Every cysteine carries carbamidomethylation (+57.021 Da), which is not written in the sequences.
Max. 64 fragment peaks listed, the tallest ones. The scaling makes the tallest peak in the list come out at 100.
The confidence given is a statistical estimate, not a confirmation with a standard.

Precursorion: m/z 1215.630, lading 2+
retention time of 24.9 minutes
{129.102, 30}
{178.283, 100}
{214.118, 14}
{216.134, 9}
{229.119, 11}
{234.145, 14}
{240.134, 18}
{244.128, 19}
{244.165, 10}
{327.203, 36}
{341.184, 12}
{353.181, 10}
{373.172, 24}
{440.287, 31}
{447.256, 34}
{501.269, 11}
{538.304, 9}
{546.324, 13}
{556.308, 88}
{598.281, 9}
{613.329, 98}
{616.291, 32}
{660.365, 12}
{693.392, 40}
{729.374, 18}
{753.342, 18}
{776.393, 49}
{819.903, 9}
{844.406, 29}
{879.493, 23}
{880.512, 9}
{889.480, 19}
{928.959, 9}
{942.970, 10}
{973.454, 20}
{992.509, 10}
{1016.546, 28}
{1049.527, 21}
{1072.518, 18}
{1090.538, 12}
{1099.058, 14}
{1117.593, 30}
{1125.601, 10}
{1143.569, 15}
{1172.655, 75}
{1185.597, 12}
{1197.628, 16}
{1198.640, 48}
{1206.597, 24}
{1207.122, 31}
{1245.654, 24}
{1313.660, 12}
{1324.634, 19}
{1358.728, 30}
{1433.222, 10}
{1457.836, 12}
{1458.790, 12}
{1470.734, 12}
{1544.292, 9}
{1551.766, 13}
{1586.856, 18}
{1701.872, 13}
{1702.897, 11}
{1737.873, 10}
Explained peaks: 234.145 (y2); 447.256 (y4); 546.324 (y5); 693.392 (y6); 879.493 (y8); 1016.546 (y9); 1117.593 (y10); 1245.654 (y11); 1358.728 (y12); 1586.856 (y14); 1701.872 (y15); 244.128 (b3); 373.172 (b4); 501.269 (b5); 616.291 (b6); 729.374 (b7); 844.406 (b8); 973.454 (b9); 1072.518 (b10); 1185.597 (b11); 1313.660 (b12); 1551.766 (b14); 776.393 (b14^2); 819.903 (b15^2); 1737.873 (b16); 942.970 (b17^2); 992.509 (b18^2); 1049.527 (b19^2); 1099.058 (b20^2); 129.102 (y1-18); 598.281 (b6-18); 1090.538 (b20-17^2); 216.134 (a3); 1207.122 (p-17^2); 214.118 (int VN); 229.119 (int VE)
ID: SGVEKDLDEVLQTHSVFVNVSK
Estimated confidence: 99%
Modified residues: none
Elemental formula: C106H172N28O37
Calculated mass: 2429.2438 Da
Intensity explained: 49%
Bond coverage: 18 of 21
Organism: Mus musculus
Measured neutral mass: 2429.245 Da

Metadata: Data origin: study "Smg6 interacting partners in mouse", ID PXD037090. Organism(s): Mus musculus. Experimental condition: material: chromatoid body from testis; genotype: control (Smg6 floxed, Ngn3-Cre negative); extract: DDX4 immunoprecipitation (chromatoid body isolation). The peptides come from proteins digested with trypsin. The mass spectrometer used was LTQ Orbitrap Elite, with HCD as the fragmentation method.